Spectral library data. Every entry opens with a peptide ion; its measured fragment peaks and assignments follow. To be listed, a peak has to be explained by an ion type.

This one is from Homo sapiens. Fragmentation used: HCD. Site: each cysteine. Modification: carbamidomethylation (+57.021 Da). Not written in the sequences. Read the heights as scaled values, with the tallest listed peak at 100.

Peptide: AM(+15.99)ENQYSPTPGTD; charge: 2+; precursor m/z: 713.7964
{136.076, 1.37%} Imm-Y; {155.082, 9.09%} b2-CH4SO; {159.077, 1.88%} GT internal
{217.083, 7.71%} y2-H2O; {219.080, 5.86%} b2; {235.093, 12.66%} y2
{238.120, 1.90%} TPG-H2O internal; {243.110, 2.21%} NQ internal; {256.130, 14.04%} TPG internal
{274.105, 5.16%} y3-H2O; {277.087, 1.73%} M(+15.99)E internal; {284.124, 1.19%} b3-CH4SO
{292.115, 2.11%} y3; {348.121, 1.75%} b3; {371.158, 39.43%} y4-H2O
{389.168, 100.00%} y4; {391.130, 1.93%} M(+15.99)EN internal; {406.173, 1.25%} NQY internal
{462.164, 1.14%} b4; {490.215, 2.66%} y5; {569.257, 2.73%} y6-H2O
{572.213, 1.71%} b5-H2O; {573.196, 2.63%} b5-NH3; {587.269, 7.28%} y6
{590.225, 7.32%} b5; {656.291, 2.17%} y7-H2O; {674.301, 15.06%} y7
{689.291, 1.45%} b6-CH4SO; {736.265, 5.29%} b6-NH3; {753.290, 6.58%} b6
{776.323, 2.60%} b7-CH4SO; {823.299, 5.08%} b7-NH3; {840.322, 4.87%} b7
{974.426, 1.57%} b9-CH4SO; {1021.401, 2.55%} b9-NH3
Confidence: near certain